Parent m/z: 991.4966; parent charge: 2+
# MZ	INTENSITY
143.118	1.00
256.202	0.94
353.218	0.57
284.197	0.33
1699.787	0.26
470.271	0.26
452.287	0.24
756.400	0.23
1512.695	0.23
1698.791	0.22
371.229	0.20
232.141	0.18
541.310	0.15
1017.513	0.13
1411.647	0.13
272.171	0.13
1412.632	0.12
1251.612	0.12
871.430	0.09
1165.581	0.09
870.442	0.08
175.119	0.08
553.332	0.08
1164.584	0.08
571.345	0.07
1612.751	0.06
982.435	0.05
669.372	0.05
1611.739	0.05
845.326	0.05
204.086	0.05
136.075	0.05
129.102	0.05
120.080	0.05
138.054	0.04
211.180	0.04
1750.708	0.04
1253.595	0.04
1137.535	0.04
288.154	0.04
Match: [Carbamidomethyl]-IISVTC[Carbamidomethyl]SFFNSQAPTPR
Confidence in the match: 0.70
Assigned peaks: 175.119 is y1, 272.171 is y2, 470.271 is y4, 541.310 is y5, 669.372 is y6, 756.400 is y7, 870.442 is y8, 1017.513 is y9, 1164.584 is y10, 1251.612 is y11, 1411.647 is y12, 1698.791 is y15, 284.197 is b2, 371.229 is b3, 571.345 is b5, 353.218 is b3-H2O, 452.287 is b4-H2O, 553.332 is b5-H2O, 143.118 is a1, 256.202 is a2, 288.154 is internal SVT, 120.080 is immonium F, 1165.581 is y10 M+1, 1699.787 is y15 M+1

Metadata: Proteolysis was carried out with trypsin. The instrument in this experiment was Q Exactive HF; ions were fragmented by HCD.